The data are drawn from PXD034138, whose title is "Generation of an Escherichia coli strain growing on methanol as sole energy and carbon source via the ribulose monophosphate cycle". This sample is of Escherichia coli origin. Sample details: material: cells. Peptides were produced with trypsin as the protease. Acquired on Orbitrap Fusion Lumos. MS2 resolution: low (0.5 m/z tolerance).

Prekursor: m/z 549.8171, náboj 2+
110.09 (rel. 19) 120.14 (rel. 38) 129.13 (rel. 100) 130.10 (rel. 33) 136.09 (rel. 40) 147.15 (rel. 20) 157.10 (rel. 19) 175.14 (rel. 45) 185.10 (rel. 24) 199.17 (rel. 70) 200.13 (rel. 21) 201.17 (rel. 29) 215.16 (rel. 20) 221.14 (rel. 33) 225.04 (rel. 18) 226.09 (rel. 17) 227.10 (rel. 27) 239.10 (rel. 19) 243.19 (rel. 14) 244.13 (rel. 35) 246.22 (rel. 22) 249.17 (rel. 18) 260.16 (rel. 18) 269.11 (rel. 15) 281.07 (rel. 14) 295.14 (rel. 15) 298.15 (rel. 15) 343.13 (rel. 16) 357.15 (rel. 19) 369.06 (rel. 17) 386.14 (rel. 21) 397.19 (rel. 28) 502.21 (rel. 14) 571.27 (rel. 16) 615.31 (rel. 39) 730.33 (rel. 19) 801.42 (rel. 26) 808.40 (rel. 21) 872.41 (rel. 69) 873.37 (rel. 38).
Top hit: LLAADLQQAR (confidence 0.99)
PTMs: none | Monoisotopic mass: 1097.6193 Da | Bond coverage: 7 of 9 | Species: Escherichia coli | Neutral mass: 1097.620 Da | Order taken from the database: none
Fragment matches:
ion	m/z
a_2	199.17
y_8	872.41
y_1	175.14
y_5	615.31
y_8 M+1	873.37
b_2	227.10
y_7	801.42
y_2	246.22
y_6	730.33
y_1-H2O	157.10
y_3-NH3	357.15
b_4	369.06
b_3	298.15
y_4	502.21